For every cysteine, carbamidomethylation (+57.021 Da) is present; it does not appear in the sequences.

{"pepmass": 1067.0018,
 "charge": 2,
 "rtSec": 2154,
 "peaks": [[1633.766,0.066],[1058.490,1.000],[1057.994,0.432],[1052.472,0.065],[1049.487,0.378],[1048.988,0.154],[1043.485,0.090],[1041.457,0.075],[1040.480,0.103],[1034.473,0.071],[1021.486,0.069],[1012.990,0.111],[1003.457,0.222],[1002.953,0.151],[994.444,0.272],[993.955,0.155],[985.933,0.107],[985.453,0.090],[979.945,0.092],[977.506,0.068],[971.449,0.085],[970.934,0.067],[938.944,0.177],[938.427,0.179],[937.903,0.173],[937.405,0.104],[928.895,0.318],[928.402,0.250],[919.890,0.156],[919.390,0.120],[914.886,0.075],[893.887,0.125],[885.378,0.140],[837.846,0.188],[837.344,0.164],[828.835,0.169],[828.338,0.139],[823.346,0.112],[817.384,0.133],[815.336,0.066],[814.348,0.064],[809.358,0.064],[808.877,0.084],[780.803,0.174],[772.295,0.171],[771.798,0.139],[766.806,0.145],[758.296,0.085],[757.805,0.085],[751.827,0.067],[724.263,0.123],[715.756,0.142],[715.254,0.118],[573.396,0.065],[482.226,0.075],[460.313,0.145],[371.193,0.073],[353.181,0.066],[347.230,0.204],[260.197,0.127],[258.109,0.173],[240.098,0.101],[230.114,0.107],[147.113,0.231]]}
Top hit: QEIECQNQEYSLLLSIK plus a potassium ion in place of a proton (+37.956 Da), site not determined
ID confidence: probable, 90%
Species: Homo sapiens
Labelled peaks: 147.113 y1 +K, 260.197 y2 +I, 347.230 y3 +S, 460.313 y4 +L, 573.396 y5 +L, 1633.766 y13, 817.384 y13 2+, 258.109 b2 +QE, 371.193 b3 +I, 808.877 y13-NH3 2+, 993.955 y16-H2O 2+, 240.098 b2-H2O, 353.181 b3-H2O, 482.226 b4-H2O, 230.114 a2, 1057.994 p-H2O 2+, 1058.490 p-NH3 2+

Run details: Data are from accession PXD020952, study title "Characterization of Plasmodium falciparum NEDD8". The sample analysed here came from Plasmodium falciparum D10. The protease used was trypsin. The instrument in this experiment was Q Exactive HF; ions were fragmented by HCD.